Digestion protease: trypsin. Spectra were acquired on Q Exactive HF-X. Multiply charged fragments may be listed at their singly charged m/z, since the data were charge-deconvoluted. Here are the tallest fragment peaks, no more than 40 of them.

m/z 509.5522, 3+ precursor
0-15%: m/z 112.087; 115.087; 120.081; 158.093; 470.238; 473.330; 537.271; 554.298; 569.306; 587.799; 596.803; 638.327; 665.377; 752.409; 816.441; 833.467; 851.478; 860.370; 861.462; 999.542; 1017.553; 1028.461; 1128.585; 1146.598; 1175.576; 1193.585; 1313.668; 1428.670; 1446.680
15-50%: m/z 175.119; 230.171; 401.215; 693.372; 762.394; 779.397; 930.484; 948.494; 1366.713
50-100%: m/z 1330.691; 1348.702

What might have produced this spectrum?
#1 [TMT6plex]-C[Carbamidomethyl]FRS[Phospho]VS[Phospho]PER (confidence 0.99)

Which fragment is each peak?
  112.09 Imm-R-NH3
  120.08 Imm-F
  158.09 y1-NH3
  175.12 y1
  230.17 intact tag
  401.22 y3
  470.24 y4-H3PO4
  537.27 b2
  569.31 y5-H3PO4
  665.38 a3
  693.37 b3
  762.39 b4-H3PO4
  860.37 b4
  861.46 b5-H3PO4
  1028.46 b6-H3PO4